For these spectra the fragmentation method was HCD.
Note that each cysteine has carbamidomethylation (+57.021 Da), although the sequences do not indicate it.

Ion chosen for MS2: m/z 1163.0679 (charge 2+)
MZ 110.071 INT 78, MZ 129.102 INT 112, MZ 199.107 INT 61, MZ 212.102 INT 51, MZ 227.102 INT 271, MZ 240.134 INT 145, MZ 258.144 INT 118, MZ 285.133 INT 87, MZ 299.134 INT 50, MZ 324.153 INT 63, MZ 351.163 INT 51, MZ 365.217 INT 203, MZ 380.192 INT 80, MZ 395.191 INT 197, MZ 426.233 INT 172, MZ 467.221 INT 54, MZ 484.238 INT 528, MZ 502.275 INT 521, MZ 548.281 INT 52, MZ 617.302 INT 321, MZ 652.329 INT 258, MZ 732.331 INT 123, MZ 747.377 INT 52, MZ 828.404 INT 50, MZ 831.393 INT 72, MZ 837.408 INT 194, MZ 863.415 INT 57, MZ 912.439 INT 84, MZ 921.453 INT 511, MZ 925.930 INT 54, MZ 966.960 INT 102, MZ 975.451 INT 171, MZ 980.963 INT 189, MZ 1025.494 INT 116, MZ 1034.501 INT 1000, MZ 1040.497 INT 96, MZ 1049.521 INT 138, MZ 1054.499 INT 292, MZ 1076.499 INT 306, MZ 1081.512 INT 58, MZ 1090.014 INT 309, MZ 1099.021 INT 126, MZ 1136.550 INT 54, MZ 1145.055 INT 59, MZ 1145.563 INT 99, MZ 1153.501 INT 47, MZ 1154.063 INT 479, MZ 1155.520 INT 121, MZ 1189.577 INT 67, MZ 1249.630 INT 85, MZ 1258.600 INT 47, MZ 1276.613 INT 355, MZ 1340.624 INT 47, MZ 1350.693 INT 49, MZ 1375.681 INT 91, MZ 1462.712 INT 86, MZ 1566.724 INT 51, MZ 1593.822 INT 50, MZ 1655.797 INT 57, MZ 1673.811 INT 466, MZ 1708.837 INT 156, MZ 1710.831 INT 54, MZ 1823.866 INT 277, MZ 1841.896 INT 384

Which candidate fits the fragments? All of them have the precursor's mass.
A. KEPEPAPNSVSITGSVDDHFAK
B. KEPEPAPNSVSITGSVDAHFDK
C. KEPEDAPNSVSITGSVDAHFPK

Option A, KEPEPAPNSVSITGSVDDHFAK.

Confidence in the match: 99%
Ion assignments: 110.071 H immonium; 129.102 y1-H2O; 199.107 int EP-CO; 212.102 int PN; 227.102 int EP; 240.134 b2-H2O; 258.144 b2; 285.133 int HF; 299.134 int PNS; 324.153 int PEP; 365.217 y3; 380.192 int PAPN; 395.191 int PEPA; 467.221 int PAPNS; 484.238 b4; 502.275 y4; 617.302 y5; 652.329 b6; 732.331 y6; 828.404 y16-H2O 2+; 831.393 y7; 837.408 y16 2+; 863.415 b8; 912.439 b18 2+; 921.453 y18 2+; 975.451 y9; 980.963 b19 2+; 1025.494 y20-H2O 2+; 1034.501 y20 2+; 1049.521 b10; 1054.499 b20 2+; 1076.499 y10; 1081.512 b21-NH3 2+; 1090.014 b21 2+; 1099.021 y21 2+; 1136.550 b11; 1154.063 precursor-H2O 2+; 1189.577 y11; 1249.630 b12; 1258.600 y12-H2O; 1276.613 y12; 1350.693 b13; 1375.681 y13; 1462.712 y14; 1593.822 b16; 1655.797 y16-H2O; 1673.811 y16; 1708.837 b17; 1823.866 b18; 1841.896 y18